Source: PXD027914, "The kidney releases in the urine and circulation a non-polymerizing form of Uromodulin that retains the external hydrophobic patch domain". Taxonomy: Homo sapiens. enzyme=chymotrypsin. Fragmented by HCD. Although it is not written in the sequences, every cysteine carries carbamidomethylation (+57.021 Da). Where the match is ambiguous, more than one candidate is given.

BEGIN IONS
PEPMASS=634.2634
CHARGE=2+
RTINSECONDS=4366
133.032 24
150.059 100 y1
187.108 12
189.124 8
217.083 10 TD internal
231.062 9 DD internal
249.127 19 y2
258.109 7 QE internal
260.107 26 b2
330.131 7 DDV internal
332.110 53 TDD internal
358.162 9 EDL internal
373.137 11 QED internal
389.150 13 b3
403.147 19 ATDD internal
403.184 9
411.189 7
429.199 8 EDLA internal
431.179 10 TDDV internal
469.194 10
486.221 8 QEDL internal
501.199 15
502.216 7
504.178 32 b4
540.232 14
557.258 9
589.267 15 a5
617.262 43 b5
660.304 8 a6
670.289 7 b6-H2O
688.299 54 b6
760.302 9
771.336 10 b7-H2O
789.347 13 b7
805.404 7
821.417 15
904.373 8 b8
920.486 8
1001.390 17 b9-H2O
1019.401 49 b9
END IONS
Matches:
  MQEDLATDDVM (prob. 99%)
Mods: none
Mass error: +1.1 ppm
Share of listed intensity explained: 79%
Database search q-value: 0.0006
Observed mass: 1266.512 Da
Stretches of unproven order: M1-Q2